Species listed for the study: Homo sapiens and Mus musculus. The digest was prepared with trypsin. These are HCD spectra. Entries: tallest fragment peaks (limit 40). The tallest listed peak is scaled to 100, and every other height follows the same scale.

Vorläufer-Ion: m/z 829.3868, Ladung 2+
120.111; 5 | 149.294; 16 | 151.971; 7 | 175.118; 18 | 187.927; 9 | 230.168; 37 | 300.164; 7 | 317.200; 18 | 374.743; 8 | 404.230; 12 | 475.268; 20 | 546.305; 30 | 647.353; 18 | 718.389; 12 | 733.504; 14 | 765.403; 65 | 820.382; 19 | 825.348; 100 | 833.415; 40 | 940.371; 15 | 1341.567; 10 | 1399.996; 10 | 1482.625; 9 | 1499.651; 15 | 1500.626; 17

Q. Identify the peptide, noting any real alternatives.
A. [TMT6plex]-SSAATAN[Deamidated]ASSASC[Carbamidomethyl]SR - 99%

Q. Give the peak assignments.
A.
- 175.118: y1
- 230.168: tag ion
- 317.200: b1
- 404.230: b2
- 475.268: b3
- 546.305: b4
- 647.353: b5
- 718.389: b6
- 820.382: parent-H2O++
- 825.348: y8
- 833.415: b7
- 940.371: y9
- 1341.567: y14

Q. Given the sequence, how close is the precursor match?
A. Calculated m/z: 829.3861; error: +0.9 ppm.

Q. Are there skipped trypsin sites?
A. Zero.

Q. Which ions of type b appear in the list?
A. b1, b2, b3, b4, b5, b6 and b7.